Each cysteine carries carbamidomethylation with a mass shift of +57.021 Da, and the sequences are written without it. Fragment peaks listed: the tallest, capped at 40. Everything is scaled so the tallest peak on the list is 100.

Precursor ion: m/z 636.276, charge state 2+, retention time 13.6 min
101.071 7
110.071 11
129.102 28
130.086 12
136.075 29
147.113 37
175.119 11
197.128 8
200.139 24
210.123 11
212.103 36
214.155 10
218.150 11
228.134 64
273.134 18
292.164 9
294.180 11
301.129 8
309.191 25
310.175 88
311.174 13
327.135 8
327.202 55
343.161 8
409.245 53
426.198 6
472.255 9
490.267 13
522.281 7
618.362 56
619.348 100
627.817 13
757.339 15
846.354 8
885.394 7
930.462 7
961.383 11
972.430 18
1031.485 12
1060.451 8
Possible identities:
1) PNVDWCESHK (75%)
Fragment annotation:
101.071 7 unassigned
110.071 11 immonium H
129.102 28 y1-H2O
130.086 12 y1-NH3
136.075 29 unassigned
147.113 37 y1
175.119 11 unassigned
197.128 8 unassigned
200.139 24 unassigned
210.123 11 unassigned
212.103 36 b2
214.155 10 unassigned
218.150 11 unassigned
228.134 64 unassigned
273.134 18 unassigned
292.164 9 unassigned
294.180 11 unassigned
301.129 8 unassigned
309.191 25 unassigned
310.175 88 unassigned
311.174 13 b3
327.135 8 unassigned
327.202 55 unassigned
343.161 8 unassigned
409.245 53 unassigned
426.198 6 b4
472.255 9 unassigned
490.267 13 unassigned
522.281 7 unassigned
618.362 56 unassigned
619.348 100 unassigned
627.817 13 unassigned
757.339 15 unassigned
846.354 8 y6
885.394 7 unassigned
930.462 7 unassigned
961.383 11 y7
972.430 18 unassigned
1031.485 12 unassigned
1060.451 8 y8

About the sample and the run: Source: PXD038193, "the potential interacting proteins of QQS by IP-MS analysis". Derived from Arabidopsis thaliana. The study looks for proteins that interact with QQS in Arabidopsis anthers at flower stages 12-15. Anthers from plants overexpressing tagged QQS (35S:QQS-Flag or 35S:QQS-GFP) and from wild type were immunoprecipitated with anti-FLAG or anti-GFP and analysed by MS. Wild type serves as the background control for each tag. The sample: material: anthers; time: flower stage 12-15; genotype: QQS overexpression (35S:QQS-GFP); extract: anti-GFP immunoprecipitation. Cleaved with trypsin. Recorded with HCD fragmentation (instrument: LTQ).